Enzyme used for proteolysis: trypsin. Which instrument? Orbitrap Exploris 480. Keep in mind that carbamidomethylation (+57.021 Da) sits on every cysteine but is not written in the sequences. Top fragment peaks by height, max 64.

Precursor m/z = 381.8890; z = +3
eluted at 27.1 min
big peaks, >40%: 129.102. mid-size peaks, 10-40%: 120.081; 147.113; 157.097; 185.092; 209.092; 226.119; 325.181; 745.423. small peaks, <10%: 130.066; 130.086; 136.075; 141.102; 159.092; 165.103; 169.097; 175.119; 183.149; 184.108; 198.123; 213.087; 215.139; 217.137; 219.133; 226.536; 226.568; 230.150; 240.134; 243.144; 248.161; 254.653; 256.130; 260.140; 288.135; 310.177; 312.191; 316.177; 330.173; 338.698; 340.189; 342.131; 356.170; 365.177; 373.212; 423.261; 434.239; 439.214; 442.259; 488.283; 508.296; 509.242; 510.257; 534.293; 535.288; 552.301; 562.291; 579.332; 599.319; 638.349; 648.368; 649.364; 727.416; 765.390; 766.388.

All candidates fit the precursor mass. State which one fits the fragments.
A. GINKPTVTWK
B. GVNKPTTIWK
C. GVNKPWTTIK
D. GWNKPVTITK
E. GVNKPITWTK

The peptide is GVNKPITWTK (E).

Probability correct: 99%
Annotated peaks: a2 129.102; y1-NH3 130.086; y1 147.113; b2 157.097; imm W 159.092; int IT 215.139; y2-H2O 230.150; b5-NH3++ 240.134; a3 243.144; y2 248.161; int TW-CO 260.140; int TW 288.135; int PIT 312.191; y5-NH3++ 316.177; y6++ 373.212; y3 434.239; y4 535.288; int PITWT 599.319; y5 648.368; y6-H2O 727.416; y6 745.423